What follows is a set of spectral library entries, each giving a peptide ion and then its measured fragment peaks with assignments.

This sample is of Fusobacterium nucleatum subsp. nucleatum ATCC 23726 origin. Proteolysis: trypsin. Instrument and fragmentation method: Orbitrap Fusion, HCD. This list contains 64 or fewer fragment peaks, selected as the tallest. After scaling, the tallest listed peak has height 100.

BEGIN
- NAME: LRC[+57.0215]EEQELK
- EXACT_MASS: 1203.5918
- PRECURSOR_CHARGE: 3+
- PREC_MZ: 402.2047
112.087 : 6 = imm. R-NH3
129.066 : 10
129.102 : 69 = y1-H2O
130.050 : 9
130.086 : 62 = y1-NH3
133.043 : 22 = imm. C(cam)
136.076 : 10
147.113 : 79 = y1
152.107 : 9
157.061 : 7
173.451 : 8
175.119 : 21
183.149 : 6
185.103 : 8
195.077 : 9
197.129 : 9
201.618 : 7
211.144 : 14
212.103 : 12
215.139 : 9
233.129 : 7
240.098 : 26 = internal EQ-H2O
241.082 : 20
242.187 : 8 = y2-H2O
253.166 : 100 = b2-NH3
255.145 : 10
258.109 : 13 = internal EQ
260.197 : 45 = y2
262.086 : 12 = internal C[+57.0215]E-CO
266.139 : 10
270.193 : 43 = b2
272.118 : 6
272.172 : 17
289.144 : 10 = internal RC[+57.0215]-CO
290.081 : 8 = internal C[+57.0215]E
300.113 : 6
317.139 : 19 = internal RC[+57.0215]
343.209 : 10
352.115 : 13
369.141 : 9
371.229 : 29 = y3-H2O
389.240 : 6 = y3
413.197 : 6 = b3-NH3
418.187 : 22
430.223 : 22 = b3
446.182 : 15 = internal RC[+57.0215]E
499.288 : 8 = y4-H2O
500.273 : 25 = y4-NH3
506.273 : 23
529.219 : 7
531.271 : 49 = a4
557.215 : 8
559.267 : 35 = b4
575.225 : 11 = internal RC[+57.0215]EE
603.326 : 19
611.304 : 8
660.315 : 14 = a5
688.309 : 14 = b5
705.335 : 7
797.292 : 8
804.331 : 6
814.315 : 7
815.303 : 6
832.327 : 10
END
Assignment confidence: 0.99